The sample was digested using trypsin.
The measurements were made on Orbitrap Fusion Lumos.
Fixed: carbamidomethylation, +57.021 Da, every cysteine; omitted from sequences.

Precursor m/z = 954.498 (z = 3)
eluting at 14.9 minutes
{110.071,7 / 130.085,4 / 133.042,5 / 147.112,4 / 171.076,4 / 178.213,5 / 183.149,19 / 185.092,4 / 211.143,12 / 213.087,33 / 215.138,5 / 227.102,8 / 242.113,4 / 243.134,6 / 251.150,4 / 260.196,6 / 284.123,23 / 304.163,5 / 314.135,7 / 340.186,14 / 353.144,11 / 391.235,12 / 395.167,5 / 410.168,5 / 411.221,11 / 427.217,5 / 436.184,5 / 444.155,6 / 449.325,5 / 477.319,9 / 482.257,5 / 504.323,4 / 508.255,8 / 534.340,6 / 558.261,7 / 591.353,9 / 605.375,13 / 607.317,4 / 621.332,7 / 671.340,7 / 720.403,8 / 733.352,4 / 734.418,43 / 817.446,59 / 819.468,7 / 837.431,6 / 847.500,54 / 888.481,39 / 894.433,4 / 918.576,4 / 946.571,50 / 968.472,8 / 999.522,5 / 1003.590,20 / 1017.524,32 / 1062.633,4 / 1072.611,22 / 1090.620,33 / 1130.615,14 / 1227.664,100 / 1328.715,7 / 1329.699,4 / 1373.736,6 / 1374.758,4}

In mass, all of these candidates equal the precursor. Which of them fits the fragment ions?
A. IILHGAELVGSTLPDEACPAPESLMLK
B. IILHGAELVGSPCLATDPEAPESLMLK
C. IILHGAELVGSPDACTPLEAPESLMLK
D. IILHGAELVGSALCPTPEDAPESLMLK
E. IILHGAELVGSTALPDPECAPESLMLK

IILHGAELVGSPDACTPLEAPESLMLK, choice C. Matched b and y ion counts: 16 for A, 17 for B, 21 for C, 16 for D and 16 for E.

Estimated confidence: 99%
Ion assignments:
- 1227.664: y(11)
- 817.446: y(7)
- 847.500: b(8)
- 946.571: b(9)
- 734.418: b(7)
- 888.481: y(8)
- 1090.620: b(11)
- 213.087: int PD
- 1017.524: y(9)
- 284.123: int PDA
- 1072.611: b(11)-H2O
- 1003.590: b(10)
- 183.149: int PL-CO
- 340.186: int PLE
- 1130.615: y(10)
- 605.375: b(6)
- 211.143: int PL
- 391.235: y(3)
- 411.221: int PLEA
- 477.319: b(4)
- 591.353: y(5)
- 720.403: y(6)
- 227.102: int PE
- 558.261: int PESLM
- 314.135: int PES
- 110.071: imm H
- 671.340: int PESLML
- 1328.715: y(12)
- 260.196: y(2)
- 534.340: b(5)
- 444.155: int PDAC
- 1373.736: b(14)
- 243.134: int EL
- 133.042: imm C(cam)
- 215.138: int EL-CO
- 449.325: a(4)
- 999.522: y(9)-H2O
- 427.217: int PESL
- 395.167: int HGAE
- 147.112: y(1)
- 1062.633: a(11)
- 242.113: int GSP
- 185.092: int SP
- 504.323: y(4)
- 130.085: y(1)-NH3
- 918.576: a(9)
- 251.150: int LH